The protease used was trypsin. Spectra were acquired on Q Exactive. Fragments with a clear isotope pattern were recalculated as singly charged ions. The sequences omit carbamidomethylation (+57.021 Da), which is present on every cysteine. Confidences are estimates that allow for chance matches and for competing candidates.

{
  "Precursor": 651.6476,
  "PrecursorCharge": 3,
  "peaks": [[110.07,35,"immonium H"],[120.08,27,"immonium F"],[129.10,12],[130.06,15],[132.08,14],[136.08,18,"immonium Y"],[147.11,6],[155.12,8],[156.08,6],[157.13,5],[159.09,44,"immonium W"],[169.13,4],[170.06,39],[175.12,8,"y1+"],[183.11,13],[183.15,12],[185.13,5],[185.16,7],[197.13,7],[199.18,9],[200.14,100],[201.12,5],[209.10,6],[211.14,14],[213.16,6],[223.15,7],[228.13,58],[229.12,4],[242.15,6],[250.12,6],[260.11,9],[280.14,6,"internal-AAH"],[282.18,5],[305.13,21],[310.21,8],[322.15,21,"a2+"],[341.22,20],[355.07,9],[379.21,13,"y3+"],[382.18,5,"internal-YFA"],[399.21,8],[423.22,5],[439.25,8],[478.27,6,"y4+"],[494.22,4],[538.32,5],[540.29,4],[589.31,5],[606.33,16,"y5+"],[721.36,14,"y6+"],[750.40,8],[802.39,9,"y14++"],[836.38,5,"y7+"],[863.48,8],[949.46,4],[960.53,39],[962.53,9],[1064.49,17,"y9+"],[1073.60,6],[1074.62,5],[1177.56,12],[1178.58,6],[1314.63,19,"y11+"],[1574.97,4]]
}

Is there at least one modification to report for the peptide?
No reportable modification.

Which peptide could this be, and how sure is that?
WYFAAHLDLDDQVGFR [almost certain, 99%]

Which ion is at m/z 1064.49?
At m/z 1064.49 the ion is y9+, which denotes the last 9 residues (DLDDQVGFR), charge 1+.

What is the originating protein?
1,3-beta-glucan synthase (DASC09_014040, A0AAV5QI67, Saccharomycopsis crataegensis), residues 234 to 249.

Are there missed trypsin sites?
None were missed.